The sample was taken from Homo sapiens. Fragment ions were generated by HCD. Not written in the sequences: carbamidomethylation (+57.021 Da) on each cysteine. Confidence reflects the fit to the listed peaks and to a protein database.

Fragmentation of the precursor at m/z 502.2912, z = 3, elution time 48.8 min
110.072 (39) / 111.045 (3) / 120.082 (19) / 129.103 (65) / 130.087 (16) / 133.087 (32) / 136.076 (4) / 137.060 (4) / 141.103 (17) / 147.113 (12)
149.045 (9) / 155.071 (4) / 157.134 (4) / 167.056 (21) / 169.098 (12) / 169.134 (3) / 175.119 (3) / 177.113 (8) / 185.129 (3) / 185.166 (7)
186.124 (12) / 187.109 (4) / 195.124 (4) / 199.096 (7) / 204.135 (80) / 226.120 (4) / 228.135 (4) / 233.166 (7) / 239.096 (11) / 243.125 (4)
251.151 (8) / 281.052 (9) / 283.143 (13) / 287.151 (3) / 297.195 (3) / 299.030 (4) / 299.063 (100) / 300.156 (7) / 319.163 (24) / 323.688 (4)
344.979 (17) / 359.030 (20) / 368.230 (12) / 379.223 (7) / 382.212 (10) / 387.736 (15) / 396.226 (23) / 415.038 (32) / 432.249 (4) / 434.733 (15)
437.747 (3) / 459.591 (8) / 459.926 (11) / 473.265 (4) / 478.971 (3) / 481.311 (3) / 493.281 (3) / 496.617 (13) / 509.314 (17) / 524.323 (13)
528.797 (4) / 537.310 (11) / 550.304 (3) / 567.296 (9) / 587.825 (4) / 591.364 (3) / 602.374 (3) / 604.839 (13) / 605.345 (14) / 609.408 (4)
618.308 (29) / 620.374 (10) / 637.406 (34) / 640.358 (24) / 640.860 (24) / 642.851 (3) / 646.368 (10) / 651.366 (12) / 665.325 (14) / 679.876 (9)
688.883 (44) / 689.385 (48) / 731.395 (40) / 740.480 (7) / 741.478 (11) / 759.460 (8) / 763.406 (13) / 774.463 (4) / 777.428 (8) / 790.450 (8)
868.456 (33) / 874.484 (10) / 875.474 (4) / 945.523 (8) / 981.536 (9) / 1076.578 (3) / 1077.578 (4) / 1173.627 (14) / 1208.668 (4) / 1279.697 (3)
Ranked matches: {"KPAGGLIHLDALDGK": "high, 99%"}
Elemental formula: C67H113N19O20 | Calculated mass: 1503.8409 Da | Precursor error: +7.2 ppm | Share of listed intensity explained: 60% | Protein: MAP7 domain-containing protein 2 (MAP7D2, Q96T17)
Explained peaks: 204.14 y2; 129.10 y1-18; 689.39 y14^2 isotope; 688.88 y14^2; 731.40 y7; 110.07 imm(H); 637.41 b7; 868.46 y8; 618.31 y6; 640.86 y13^2 isotope; 319.16 y3; 640.36 y13^2; 396.23 PAGGL internal; 509.31 PAGGLI internal; 130.09 y1-17; 434.73 y8^2; 387.74 b8^2; 605.35 y12^2 isotope; 604.84 y12^2; 524.32 b6; 283.14 PAGG internal; 496.62 prec-17^3; 147.11 y1; 651.37 b13^2; 169.10 b4-17^2; 186.12 y2-18; 537.31 b11^2; 459.93 y14^3 isotope; 620.37 b7-17; 679.88 b14^2; 981.54 y9; 459.59 y14^3; 251.15 IH internal; 300.16 LDA internal; 379.22 b8-17^2; 226.12 PAG internal; 157.13 AL-28 internal; 187.11 y2-17; 1208.67 y12; 228.14 GGL internal; 528.80 b11-17^2; 609.41 a7; 432.25 y4; 774.46 b8; 642.85 b13-17^2; 493.28 b10-17^2; 297.20 b3; 185.13 AL internal; 1279.70 y13